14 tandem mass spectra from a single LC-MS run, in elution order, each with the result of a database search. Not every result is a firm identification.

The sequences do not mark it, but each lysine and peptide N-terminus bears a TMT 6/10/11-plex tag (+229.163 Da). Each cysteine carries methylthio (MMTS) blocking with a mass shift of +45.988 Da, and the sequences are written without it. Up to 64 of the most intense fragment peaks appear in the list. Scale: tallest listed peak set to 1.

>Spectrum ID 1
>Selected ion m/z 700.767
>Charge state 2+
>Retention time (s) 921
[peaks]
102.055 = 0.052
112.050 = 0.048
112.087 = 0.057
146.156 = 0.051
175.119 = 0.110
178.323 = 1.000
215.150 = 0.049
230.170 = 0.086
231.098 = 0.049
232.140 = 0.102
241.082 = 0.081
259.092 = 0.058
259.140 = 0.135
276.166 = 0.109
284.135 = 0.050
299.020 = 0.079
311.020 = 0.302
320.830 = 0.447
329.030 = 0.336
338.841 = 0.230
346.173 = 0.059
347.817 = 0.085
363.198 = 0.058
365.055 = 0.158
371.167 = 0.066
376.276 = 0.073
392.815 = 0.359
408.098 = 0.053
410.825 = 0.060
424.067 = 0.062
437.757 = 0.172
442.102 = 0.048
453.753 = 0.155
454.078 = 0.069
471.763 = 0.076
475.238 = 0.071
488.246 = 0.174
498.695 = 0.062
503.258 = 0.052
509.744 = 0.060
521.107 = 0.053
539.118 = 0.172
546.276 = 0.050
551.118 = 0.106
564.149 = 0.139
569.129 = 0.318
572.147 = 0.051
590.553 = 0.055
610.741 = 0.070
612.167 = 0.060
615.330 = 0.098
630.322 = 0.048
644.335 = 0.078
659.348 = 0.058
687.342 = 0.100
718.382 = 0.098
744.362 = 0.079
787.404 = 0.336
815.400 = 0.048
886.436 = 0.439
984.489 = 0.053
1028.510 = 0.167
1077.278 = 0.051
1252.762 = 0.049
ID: not identified

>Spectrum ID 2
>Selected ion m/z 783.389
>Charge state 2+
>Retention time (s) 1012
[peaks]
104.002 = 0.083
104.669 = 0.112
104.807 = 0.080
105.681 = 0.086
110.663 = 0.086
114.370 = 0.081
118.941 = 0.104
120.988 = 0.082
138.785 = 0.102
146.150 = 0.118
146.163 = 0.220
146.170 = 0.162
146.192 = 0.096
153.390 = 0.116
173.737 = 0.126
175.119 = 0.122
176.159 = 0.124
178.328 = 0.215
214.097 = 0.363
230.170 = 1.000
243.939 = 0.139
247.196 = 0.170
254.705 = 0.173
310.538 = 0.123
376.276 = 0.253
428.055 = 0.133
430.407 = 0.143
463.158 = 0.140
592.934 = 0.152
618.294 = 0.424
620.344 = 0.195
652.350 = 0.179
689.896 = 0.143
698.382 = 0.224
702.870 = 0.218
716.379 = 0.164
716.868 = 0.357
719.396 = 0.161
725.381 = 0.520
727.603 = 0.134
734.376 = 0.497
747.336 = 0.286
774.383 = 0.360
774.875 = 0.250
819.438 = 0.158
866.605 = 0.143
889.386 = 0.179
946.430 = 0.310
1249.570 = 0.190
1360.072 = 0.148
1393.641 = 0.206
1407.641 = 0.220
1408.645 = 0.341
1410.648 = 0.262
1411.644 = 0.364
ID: none found

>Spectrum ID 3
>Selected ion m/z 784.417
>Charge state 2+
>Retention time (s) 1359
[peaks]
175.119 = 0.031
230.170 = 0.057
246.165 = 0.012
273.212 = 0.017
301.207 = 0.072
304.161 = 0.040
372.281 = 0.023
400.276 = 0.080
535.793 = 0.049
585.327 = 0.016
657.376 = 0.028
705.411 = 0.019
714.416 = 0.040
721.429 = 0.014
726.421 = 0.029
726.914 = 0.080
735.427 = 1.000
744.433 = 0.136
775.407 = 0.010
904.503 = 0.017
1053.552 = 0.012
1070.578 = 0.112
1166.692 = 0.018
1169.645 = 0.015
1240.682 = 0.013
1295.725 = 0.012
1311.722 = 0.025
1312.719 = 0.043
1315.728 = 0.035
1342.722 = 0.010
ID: AVPS[+79.9663]KNEER
Confidence: fairly high, 90%
Molecular formula: C58[13C]8H113N16[15N]2O23P
Explained intensity: 76%
Cleavages seen: 5 of 8
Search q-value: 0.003
Order taken from the database: P3-S4, K5-E7
Ion assignments:
175.119	y1
304.161	y2
904.503	y5
301.207	b1
400.276	b2
1070.578	y7-H3PO4
535.793	y7-H3PO4^2+
1169.645	y8-H3PO4
585.327	y8-H3PO4^2+
1166.692	b7-H3PO4
1295.725	b8-H3PO4
273.212	a1
372.281	a2
735.427	p-H3PO4^2+
775.407	p-H2O^2+
230.170	whole tag

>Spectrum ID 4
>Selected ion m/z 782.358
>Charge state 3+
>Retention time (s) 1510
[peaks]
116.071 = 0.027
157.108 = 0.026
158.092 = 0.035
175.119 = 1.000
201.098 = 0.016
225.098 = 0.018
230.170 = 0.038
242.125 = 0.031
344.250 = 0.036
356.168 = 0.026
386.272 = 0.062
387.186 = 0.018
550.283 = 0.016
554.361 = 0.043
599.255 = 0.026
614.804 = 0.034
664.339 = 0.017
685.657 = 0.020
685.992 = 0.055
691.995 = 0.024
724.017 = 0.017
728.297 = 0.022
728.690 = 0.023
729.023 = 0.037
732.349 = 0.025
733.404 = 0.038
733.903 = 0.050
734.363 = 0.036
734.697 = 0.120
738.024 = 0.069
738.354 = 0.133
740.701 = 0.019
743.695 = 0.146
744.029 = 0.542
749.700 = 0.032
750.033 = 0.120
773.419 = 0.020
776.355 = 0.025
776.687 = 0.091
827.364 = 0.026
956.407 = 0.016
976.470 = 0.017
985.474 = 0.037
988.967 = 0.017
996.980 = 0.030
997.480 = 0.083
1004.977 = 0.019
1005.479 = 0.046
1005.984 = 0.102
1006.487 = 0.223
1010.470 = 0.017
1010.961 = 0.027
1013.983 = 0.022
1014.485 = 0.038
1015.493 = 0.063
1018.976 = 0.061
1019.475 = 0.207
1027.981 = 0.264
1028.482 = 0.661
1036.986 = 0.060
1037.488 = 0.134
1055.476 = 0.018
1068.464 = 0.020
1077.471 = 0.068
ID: no confident match

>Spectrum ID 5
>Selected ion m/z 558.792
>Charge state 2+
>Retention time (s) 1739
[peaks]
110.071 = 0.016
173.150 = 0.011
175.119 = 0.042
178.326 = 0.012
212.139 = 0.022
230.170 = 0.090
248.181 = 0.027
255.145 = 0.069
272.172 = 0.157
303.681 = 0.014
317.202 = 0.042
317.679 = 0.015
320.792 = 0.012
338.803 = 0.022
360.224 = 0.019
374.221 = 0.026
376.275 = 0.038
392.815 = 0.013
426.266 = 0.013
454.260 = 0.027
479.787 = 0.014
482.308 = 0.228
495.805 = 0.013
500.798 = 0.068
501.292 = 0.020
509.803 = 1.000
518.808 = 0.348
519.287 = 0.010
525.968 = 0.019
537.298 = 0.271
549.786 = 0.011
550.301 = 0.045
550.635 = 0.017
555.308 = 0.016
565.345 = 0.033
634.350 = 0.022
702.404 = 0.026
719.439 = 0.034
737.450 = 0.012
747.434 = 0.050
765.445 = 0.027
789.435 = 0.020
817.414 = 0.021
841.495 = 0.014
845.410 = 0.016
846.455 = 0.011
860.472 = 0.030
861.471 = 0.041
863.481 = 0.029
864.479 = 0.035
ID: SHT[+79.9663]PIPR
Confidence: fairly high, 95%
Molecular formula: C43[13C]4H79N13[15N]O15P
Explained intensity: 68%
Cleavages seen: 5 of 6
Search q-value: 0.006
Order taken from the database: P4-I5
Ion assignments:
175.119	y1
272.172	y2
482.308	y4
317.202	b1
454.260	b2
845.410	b5
255.145	y2-NH3
565.345	y5-H3PO4
702.404	y6-H3PO4
537.298	b3-H3PO4
634.350	b4-H3PO4
317.679	b4-H3PO4^2+
747.434	b5-H3PO4
374.221	b5-H3PO4^2+
426.266	a2
817.414	a5
509.803	p-H3PO4^2+
549.786	p-H2O^2+
110.071	imm H
230.170	whole tag

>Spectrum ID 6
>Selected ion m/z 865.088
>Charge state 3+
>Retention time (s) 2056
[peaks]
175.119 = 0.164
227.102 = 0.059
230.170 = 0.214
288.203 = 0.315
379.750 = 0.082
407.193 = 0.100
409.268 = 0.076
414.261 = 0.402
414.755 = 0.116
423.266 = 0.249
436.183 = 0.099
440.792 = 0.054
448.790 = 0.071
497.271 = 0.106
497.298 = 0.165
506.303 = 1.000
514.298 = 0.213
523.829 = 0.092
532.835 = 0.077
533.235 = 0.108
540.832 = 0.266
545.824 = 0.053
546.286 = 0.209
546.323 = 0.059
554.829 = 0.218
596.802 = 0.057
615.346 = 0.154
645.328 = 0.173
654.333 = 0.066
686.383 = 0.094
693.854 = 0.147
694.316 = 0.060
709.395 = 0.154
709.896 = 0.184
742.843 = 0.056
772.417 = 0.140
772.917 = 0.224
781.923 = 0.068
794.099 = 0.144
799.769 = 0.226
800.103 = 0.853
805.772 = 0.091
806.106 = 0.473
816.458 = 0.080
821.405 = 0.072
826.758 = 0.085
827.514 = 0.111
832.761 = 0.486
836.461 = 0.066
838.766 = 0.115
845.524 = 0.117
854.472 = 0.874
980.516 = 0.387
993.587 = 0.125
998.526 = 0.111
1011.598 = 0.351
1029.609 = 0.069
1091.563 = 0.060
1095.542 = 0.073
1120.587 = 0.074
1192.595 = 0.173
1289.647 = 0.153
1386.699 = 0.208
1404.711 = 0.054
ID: GNKSPS[+79.9663]PPPDGS[+79.9663]PAATPEIR
Confidence: fairly high, 90%
Also possible: GNKS[+79.9663]PSPPPDGS[+79.9663]PAATPEIR - very low, 5%
Localization is not certain.
Molecular formula: C100[13C]8H177N27[15N]2O40P2
Explained intensity: 61%
Cleavages seen: 10 of 19
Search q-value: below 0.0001
Order taken from the database: G1-K3, P5-S6, P8-S12, P13-A14, P17-E18
Ion assignments under the best match:
175.119	y1
288.203	y2
514.298	y4
615.346	y5
686.383	y6
854.472	y8
694.316	y13^2+
742.843	y14^2+
379.750	b3^2+
845.524	b4
423.266	b4^2+
497.271	y4-NH3
836.461	y8-H2O
980.516	y10-H3PO4
1095.542	y11-H3PO4
1192.595	y12-H3PO4
596.802	y12-H3PO4^2+
1289.647	y13-H3PO4
645.328	y13-H3PO4^2+
1386.699	y14-H3PO4
693.854	y14-H3PO4^2+
827.514	b4-H2O
414.261	b4-H2O^2+
414.755	b4-NH3^2+
1011.598	b6-H3PO4
1091.563	b6-H2O
506.303	b6-H3PO4^2+
546.286	b6-H2O^2+
554.829	b7-H3PO4^2+
709.395	b10-H3PO4^2+
821.405	b12-H3PO4^2+
227.102	internal-PE
407.193	internal-PPPD
230.170	whole tag
709.896	b10-H3PO4^2+ 13C

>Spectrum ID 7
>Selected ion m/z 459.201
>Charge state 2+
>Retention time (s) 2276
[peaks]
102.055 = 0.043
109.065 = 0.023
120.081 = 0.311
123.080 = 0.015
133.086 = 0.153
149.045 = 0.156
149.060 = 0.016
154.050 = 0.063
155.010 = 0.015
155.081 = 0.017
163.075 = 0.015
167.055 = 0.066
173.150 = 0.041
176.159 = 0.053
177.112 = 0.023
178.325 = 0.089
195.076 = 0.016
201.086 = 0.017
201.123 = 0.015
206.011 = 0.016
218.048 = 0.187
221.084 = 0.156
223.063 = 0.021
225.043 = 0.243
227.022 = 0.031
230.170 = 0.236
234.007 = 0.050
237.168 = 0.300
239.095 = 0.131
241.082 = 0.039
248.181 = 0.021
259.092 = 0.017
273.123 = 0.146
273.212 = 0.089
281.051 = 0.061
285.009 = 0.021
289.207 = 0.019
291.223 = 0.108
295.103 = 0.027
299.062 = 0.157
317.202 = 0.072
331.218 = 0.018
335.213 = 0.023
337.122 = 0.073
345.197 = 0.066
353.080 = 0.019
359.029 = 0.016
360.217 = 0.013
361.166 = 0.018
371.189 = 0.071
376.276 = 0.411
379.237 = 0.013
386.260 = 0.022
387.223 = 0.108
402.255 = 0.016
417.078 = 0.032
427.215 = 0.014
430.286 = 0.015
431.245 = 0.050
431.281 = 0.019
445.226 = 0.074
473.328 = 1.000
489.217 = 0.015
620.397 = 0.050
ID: no confident match

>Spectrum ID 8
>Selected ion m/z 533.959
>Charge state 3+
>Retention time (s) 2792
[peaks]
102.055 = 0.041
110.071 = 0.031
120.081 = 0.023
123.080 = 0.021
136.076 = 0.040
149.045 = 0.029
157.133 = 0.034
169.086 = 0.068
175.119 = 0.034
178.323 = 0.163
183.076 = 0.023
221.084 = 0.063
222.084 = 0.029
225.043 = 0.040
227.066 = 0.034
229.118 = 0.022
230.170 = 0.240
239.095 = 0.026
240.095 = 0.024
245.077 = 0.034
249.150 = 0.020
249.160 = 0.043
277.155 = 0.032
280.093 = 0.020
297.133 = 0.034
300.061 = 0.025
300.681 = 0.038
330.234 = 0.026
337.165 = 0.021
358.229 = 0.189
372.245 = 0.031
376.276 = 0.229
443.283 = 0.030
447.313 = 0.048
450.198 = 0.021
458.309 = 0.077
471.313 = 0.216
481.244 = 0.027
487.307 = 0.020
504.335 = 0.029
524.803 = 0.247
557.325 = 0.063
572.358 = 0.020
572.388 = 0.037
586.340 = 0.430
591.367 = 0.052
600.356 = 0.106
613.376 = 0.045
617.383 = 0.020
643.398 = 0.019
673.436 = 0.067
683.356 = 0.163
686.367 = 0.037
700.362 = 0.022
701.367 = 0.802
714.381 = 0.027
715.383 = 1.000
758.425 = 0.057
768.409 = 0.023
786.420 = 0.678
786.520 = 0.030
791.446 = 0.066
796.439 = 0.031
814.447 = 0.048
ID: no confident match

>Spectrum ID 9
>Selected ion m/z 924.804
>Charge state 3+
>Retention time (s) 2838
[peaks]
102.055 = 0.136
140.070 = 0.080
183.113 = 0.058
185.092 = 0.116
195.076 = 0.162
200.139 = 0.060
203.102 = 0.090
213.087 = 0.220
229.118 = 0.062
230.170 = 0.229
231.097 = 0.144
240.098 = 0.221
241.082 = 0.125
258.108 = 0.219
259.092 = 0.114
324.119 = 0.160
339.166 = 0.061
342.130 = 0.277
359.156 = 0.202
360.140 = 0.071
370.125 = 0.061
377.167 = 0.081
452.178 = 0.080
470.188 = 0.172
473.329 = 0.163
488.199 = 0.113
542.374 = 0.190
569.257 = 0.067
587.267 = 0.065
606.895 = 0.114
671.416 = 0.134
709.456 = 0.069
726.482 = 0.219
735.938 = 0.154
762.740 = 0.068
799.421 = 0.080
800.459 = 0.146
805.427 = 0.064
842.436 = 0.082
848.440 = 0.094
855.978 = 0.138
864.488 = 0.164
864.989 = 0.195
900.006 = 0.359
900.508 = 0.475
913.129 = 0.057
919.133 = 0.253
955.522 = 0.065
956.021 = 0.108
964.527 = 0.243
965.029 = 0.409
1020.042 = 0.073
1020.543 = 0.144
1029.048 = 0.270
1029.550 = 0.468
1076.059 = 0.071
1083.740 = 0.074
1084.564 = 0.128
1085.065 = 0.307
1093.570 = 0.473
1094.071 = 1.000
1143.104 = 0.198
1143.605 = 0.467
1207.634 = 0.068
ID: unknown

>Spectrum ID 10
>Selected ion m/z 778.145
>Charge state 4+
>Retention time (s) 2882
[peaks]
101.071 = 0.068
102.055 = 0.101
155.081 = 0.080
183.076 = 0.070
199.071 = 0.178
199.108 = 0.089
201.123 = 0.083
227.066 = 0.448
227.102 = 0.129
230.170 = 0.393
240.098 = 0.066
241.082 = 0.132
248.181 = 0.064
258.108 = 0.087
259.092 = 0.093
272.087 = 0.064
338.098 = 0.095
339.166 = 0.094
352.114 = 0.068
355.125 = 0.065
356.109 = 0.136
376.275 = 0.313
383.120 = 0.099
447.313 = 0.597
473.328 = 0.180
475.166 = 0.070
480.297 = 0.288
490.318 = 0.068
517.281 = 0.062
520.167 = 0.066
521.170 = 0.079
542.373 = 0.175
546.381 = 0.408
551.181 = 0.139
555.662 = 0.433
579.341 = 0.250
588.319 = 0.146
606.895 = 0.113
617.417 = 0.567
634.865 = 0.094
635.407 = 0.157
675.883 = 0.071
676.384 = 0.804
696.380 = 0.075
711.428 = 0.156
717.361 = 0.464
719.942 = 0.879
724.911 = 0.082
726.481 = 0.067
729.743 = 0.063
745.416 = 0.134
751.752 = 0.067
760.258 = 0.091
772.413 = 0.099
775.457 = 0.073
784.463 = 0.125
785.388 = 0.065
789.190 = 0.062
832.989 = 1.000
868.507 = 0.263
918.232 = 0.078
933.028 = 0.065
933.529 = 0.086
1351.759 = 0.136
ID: SEAAEPPKT[+79.9663]PPPSCDSTNVAVAK
Confidence: fairly high, 90%
Molecular formula: C122[13C]12H221N29[15N]3O45PS2
Explained intensity: 35%
Cleavages seen: 8 of 22
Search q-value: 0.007
Order taken from the database: S1-A3, P6-K8, T9-V19
Ion assignments:
376.275	y1
447.313	y2
546.381	y3
617.417	y4
517.281	b3
588.319	b4
717.361	b5
634.865	b8^2+
1351.759	b9-H3PO4
676.384	b9-H3PO4^2+
724.911	b10-H3PO4^2+
102.055	imm E
230.170	whole tag

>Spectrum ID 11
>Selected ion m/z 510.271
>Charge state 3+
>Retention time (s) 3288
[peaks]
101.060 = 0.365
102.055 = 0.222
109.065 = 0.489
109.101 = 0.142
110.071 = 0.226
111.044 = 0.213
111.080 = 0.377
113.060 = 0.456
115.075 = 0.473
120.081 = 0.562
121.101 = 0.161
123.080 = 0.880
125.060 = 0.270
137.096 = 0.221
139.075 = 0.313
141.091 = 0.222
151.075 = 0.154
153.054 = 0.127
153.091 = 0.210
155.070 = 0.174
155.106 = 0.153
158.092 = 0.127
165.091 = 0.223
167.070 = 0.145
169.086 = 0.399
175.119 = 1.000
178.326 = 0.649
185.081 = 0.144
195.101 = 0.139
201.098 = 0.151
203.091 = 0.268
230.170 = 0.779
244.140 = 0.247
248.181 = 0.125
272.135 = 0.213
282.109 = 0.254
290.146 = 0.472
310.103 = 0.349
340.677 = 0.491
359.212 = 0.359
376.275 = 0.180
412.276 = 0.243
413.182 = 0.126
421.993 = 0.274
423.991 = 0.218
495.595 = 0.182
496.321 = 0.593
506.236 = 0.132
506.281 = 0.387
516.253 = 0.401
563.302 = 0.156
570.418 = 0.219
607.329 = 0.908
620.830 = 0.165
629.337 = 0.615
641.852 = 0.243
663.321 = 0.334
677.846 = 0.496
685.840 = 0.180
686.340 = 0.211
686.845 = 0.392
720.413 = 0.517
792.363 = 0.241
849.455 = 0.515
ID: EFTLEFSRDR
Confidence: fairly high, 90%
Molecular formula: C65[13C]4H106N17[15N]O21
Explained intensity: 39%
Cleavages seen: 7 of 9
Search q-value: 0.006
Order taken from the database: F6-R8
Ion assignments:
175.119	y1
290.146	y2
340.677	y5^2+
359.212	b1
506.281	b2
607.329	b3
720.413	b4
849.455	b5
677.846	b9^2+
158.092	y1-NH3
272.135	y2-H2O
516.253	y4-NH3
663.321	y5-NH3
792.363	y6-NH3
506.236	internal-FSRD
102.055	imm E
120.081	imm F
230.170	whole tag

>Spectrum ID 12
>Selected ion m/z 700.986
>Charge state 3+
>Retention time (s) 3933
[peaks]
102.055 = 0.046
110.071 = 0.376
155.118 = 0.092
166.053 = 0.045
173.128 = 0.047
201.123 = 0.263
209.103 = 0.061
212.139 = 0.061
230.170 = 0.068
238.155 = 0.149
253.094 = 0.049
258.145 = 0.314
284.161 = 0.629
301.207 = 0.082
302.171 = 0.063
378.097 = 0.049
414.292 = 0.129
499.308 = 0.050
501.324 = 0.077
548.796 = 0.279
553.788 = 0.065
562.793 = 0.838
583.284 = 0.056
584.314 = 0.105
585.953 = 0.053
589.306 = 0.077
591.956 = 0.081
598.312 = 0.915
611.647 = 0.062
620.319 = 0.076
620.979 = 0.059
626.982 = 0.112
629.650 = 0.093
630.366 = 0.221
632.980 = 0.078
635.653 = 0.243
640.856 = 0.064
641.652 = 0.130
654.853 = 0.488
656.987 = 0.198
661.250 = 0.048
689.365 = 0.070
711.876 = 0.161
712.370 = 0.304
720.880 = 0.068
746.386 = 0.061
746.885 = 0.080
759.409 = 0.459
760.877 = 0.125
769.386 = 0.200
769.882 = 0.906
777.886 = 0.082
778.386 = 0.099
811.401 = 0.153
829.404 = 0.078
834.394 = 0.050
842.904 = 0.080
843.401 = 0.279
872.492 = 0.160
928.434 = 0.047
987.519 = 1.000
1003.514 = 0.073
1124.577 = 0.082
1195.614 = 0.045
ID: not identified

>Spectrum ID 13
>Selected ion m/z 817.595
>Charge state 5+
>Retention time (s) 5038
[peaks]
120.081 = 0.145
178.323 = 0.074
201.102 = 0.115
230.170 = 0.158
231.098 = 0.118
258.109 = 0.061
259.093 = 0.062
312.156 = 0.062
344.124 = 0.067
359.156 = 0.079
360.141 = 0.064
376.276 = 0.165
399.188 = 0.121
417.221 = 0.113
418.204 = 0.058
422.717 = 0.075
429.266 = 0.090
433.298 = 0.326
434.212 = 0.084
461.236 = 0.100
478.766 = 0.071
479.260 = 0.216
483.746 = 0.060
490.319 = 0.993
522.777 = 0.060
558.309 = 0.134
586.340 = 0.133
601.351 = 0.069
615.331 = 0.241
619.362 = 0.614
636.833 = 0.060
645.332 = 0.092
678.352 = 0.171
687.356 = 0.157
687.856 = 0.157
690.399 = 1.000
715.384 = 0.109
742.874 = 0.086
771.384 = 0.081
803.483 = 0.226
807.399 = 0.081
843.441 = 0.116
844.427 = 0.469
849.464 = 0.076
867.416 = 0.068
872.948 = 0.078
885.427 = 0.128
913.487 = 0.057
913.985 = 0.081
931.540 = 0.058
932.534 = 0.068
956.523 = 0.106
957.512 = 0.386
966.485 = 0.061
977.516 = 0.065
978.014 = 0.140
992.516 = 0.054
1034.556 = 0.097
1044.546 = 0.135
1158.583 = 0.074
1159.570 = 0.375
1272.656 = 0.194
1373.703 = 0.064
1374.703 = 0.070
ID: ACQARAEEVCVQIS[+79.9663]NDYEARLAMLSGALENAK
Confidence: very low, 25%
Ion assignments:
376.276	y1
690.399	y4
803.483	y5
931.540	y7
230.170	whole tag

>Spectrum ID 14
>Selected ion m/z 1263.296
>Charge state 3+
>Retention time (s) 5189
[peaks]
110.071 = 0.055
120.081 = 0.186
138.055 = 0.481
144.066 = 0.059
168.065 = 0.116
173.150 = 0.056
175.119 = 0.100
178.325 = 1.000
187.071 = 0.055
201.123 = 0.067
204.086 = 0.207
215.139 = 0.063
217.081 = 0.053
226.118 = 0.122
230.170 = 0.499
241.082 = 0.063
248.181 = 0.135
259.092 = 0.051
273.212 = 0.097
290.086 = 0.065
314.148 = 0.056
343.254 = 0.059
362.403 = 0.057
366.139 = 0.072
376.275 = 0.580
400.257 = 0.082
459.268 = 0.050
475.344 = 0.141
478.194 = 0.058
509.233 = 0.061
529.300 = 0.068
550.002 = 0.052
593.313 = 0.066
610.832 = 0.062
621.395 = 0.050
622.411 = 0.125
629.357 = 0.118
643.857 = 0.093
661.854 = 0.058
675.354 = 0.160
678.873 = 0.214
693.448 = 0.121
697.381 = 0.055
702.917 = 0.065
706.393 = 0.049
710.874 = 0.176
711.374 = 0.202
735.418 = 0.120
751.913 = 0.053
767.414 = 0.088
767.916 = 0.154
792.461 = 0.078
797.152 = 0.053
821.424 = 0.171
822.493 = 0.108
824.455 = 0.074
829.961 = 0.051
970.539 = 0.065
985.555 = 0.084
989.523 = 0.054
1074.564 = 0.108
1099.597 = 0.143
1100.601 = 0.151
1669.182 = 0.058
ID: no confident match

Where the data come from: Sample: Mus musculus. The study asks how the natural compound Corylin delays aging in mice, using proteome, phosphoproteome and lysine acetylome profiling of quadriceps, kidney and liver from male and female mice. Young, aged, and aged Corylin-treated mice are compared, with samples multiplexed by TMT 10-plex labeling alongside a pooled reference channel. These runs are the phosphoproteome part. Experimental condition: strain: C57BL/6J; material: quadriceps muscle; extract: TiO2 phosphopeptide enrichment (acetyl-lysine flow-through); sex: male; mixed groups: young, aged, aged + Corylin, pooled reference. Enzyme: trypsin. Acquired on Orbitrap Fusion Lumos.